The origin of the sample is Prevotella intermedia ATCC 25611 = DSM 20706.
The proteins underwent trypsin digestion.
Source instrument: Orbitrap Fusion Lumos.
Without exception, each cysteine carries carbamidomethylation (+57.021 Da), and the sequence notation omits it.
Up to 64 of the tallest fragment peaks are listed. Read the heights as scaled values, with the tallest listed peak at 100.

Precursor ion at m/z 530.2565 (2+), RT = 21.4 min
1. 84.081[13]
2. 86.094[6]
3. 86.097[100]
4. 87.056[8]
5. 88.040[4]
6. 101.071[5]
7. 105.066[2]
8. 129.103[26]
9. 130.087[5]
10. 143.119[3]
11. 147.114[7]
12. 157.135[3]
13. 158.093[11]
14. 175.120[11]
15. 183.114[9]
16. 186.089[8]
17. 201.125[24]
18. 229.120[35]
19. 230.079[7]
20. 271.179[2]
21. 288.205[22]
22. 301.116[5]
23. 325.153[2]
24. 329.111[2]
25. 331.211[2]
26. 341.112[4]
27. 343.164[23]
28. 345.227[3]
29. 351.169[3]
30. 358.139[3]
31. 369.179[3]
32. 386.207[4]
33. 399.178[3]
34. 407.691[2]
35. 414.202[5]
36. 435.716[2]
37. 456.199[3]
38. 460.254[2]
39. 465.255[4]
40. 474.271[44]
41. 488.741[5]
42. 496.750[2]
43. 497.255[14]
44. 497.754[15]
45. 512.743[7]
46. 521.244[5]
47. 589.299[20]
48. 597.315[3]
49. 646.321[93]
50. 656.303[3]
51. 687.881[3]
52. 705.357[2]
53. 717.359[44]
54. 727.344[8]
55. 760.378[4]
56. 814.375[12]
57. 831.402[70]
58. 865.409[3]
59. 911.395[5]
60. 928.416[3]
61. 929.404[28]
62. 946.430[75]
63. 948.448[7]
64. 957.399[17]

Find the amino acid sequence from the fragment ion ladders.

Taking the precursor at m/z 530.2565 with its charge of 2+, we get a neutral mass of 1058.498 Da.

y series, C-terminal end first, starting from the mass of water plus a proton (19.018):
y1 175.120: +156.102 = R
y2 288.205: +113.085 = L/I
y ion 474.271: +186.066 = tentatively W, or A + D, or E + G, order unknown
y ion 589.299: +115.028 = a mass that would fit D
y ion 646.321: +57.022 = G
y ion 717.359: +71.038 = A
y ion 831.402: +114.043 = N
y ion 946.430: +115.028 = D
From the last y ion to the whole peptide (MH+): 113.08 = L/I

In the b series, reading runs from the N-terminus and begins at a proton (1.007):
b2 229.120: +228.113 = tentatively D + L/I, or E + V, or M + P, order unknown
b3 343.164: +114.044 = N
b4 414.202: +71.038 = A

That gives LDNAG<gap 115.028><gap 186.066>LR; these steps do not settle the rest. Mass does not tell L from I, so L stands for either.

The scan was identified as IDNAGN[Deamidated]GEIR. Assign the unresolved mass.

N[Deamidated] accounts for the 115.028 gap (calc. 115.027).
GE accounts for the 186.066 gap (calc. 186.064).
Whole peptide: calculated 1058.499 Da, measured 1058.498.

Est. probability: 0.99
Fragment annotation: immonium L/I = 86.097; immonium N = 87.056; immonium D = 88.040; y1-17 = 158.093; y1 = 175.120; internal-NA = 186.089; a2 = 201.125; b2 = 229.120; internal-DN = 230.079; y2-17 = 271.179; y2 = 288.205; internal-DNA = 301.116; b3-18 = 325.153; b3 = 343.164; internal-DNAG = 358.139; a4 = 386.207; y8-17^2 = 407.691; b4 = 414.202; y4 = 474.271; y5 = 589.299; y6 = 646.321; y7 = 717.359; y8-17 = 814.375; y8 = 831.402; y9-18 = 928.416; y9-17 = 929.404; y9 = 946.430